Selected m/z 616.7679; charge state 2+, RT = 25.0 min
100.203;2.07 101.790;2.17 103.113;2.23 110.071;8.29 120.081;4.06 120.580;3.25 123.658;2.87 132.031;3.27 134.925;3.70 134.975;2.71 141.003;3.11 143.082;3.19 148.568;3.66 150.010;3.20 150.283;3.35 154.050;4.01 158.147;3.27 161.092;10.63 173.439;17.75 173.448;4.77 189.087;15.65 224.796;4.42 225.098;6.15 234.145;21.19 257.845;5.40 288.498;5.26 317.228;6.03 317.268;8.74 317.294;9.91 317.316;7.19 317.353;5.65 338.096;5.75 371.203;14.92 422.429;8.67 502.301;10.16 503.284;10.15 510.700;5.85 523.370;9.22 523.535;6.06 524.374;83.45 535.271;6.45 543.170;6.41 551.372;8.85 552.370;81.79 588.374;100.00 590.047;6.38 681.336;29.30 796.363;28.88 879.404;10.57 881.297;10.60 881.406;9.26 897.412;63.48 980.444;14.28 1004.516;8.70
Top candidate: TSM[Oxidation]TDFYHSK, 99%
Chemical formula: C53H77N13O19S
Error: +2.7 ppm
Protein: Cyclin-dependent kinase inhibitor 1 (CDKN1A, P38936)
Location: 145-154
Order not shown by the fragments: T1-S2, F6-Y7, S9-K10
Annotation: 897.41 [y7]; 681.34 [y5]; 796.36 [y6]; 234.15 [y2]; 189.09 [b2]; 371.20 [y3]; 980.44 [y8-CH4SO]; 161.09 [a2]; 879.40 [y7-H2O]; 110.07 [immonium H]; 120.08 [immonium F]

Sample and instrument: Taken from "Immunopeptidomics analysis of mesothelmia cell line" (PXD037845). The sample derives from Homo sapiens. The peptides were analyzed without enzymatic digestion. Instrument used: Orbitrap Fusion.